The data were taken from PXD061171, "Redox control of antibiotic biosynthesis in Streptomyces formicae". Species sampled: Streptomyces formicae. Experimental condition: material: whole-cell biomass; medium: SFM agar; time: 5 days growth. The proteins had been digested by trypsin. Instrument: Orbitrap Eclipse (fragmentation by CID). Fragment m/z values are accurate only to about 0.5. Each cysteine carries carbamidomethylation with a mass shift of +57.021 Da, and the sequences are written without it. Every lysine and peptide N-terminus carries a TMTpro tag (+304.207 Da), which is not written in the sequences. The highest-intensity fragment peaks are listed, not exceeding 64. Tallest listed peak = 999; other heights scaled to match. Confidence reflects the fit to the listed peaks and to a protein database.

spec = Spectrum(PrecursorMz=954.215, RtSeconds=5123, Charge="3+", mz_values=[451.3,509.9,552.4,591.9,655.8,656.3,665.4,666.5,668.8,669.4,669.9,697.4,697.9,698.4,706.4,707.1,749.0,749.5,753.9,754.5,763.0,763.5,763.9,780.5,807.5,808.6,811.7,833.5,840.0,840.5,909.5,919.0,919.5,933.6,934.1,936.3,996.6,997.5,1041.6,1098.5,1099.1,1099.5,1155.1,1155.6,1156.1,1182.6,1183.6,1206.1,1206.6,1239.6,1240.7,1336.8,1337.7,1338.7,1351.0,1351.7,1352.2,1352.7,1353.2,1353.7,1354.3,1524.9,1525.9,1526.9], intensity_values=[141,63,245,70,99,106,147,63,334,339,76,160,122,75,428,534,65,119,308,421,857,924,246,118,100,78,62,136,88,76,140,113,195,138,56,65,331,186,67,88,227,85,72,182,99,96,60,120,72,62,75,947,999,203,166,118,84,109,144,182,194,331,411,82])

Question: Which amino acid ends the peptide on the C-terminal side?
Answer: K, that is, lysine.

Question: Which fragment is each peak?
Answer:
y1	451.3
b4++	509.9
y2	552.4
b6++	655.8
y3	665.4
y3 isotope	666.5
y9++	668.8
b7++	706.4
b8-H2O++	753.9
b8++	763.0
y4	780.5
b9++	811.7
b10++	840.0
y5	909.5
y6	996.6
y6 isotope	997.5
b13++	1041.6
b14++	1099.1
b15++	1155.6
y7	1182.6
y7 isotope	1183.6
b16++	1206.1
y8	1239.6
y9	1336.8
y9 isotope	1337.7
b8	1524.9

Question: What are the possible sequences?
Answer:
  AKPIYETLPGWSEDITK, 0.99

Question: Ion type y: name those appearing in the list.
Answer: y1, y2, y3, y4, y5, y6, y7, y8 and y9.

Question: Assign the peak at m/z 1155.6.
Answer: The peak at m/z 1155.6 comes from b15++, that is, the first 15 residues (AKPIYETLPGWSEDI), charge 2+.

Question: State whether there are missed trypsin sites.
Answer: None present.